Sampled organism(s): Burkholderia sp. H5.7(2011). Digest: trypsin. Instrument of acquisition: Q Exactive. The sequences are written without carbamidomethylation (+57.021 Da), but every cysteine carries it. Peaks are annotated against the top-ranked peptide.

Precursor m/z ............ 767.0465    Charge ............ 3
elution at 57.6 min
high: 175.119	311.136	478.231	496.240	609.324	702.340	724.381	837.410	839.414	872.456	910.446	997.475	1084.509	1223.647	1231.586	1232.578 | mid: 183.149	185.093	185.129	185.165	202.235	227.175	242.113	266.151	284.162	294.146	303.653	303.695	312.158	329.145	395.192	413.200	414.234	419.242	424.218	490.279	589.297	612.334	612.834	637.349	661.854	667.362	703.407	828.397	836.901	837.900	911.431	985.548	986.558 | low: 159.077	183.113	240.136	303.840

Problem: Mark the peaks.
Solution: 496.240 (b5-H2O) | 1232.578 (y11 M+1) | 839.414 (y7) | 724.381 (b7) | 1084.509 (y10) | 837.410 (y16 2+ M+1) | 1231.586 (y11) | 910.446 (y8) | 609.324 (b6-H2O) | 175.119 (y1) | 997.475 (y9) | 413.200 (b4) | 836.901 (y16 2+) | 294.146 (b3-H2O) | 395.192 (b4-H2O) | 490.279 (y4) | 329.145 (int(PGSS)) | 242.113 (int(PGS)) | 185.093 (a2) | 312.158 (b3) | 828.397 (y16-NH3 2+) | 589.297 (int(PGSSIF)) | 637.349 (y5) | 284.162 (a3) | 419.242 (y3) | 159.077 (int(SA))

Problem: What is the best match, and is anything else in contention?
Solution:
* (pyro)-QTVTTLPGSSIFSSADSFAMIR [99%]

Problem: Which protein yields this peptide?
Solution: 3-oxoacid CoA-transferase, B subunit (DM43_3346, A0AA89CJH2, Burkholderia cepacia), residues 72 to 93 (other genes whose proteins hold it: 9).

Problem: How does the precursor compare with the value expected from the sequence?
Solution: Computed m/z 767.0473, giving -1.1 ppm error.

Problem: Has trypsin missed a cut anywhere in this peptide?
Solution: No, none.